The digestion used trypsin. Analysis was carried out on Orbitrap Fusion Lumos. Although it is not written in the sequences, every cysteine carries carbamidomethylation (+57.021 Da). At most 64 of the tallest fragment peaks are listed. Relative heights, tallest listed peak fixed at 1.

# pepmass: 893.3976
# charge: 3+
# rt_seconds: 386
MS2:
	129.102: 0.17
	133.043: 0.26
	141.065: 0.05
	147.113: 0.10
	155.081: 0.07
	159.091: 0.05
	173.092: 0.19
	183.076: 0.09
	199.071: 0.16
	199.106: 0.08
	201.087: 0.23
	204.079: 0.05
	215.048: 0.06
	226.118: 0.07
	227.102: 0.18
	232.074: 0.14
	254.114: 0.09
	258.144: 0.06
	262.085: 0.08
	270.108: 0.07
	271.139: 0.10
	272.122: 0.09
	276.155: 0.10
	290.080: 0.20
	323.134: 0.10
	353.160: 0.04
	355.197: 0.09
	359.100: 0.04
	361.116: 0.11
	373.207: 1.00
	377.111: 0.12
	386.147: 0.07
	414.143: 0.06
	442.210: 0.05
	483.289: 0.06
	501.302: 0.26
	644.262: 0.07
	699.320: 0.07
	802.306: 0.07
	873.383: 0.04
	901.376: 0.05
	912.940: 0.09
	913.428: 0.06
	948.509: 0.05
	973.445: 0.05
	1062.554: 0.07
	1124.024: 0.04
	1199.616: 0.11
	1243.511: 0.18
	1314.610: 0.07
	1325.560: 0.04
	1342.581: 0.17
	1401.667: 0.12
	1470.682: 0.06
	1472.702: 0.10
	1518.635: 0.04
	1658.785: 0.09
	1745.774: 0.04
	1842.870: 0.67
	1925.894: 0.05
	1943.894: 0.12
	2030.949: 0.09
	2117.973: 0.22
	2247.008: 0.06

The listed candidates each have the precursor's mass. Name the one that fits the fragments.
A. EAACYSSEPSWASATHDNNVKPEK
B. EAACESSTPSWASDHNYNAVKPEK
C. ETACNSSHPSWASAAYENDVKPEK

Answer: B (EAACESSTPSWASDHNYNAVKPEK). Match counts for b and y ions: 8 for A, 18 for B and 4 for C.

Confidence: 0.99
Ions assigned: y1-H2O+ = 129.102, Imm-C(cam) = 133.043, y1+ = 147.113, Imm-W = 159.091, a2+ = 173.092, b2-H2O+ = 183.076, int TP = 199.106, b2+ = 201.087, int AC-CO = 204.079, int PE = 227.102, int AC = 232.074, b3-H2O+ = 254.114, y2-H2O+ = 258.144, int CE-CO = 262.085, b3+ = 272.122, y2+ = 276.155, int CE = 290.080, y3-H2O+ = 355.197, int CES-H2O = 359.100, int ACE = 361.116, y3+ = 373.207, int CES = 377.111, b4-H2O+ = 414.143, int PSWA = 442.210, y4-H2O+ = 483.289, y4+ = 501.302, int PSWASD = 644.262, y16-H2O++ = 912.940, y16-NH3++ = 913.428, y8+ = 948.509, y9+ = 1062.554, y20++ = 1124.024, y10+ = 1199.616, y12+ = 1401.667, y13+ = 1472.702, y14+ = 1658.785, y16+ = 1842.870, y17-H2O+ = 1925.894, y17+ = 1943.894, y18+ = 2030.949, y19+ = 2117.973, y20+ = 2247.008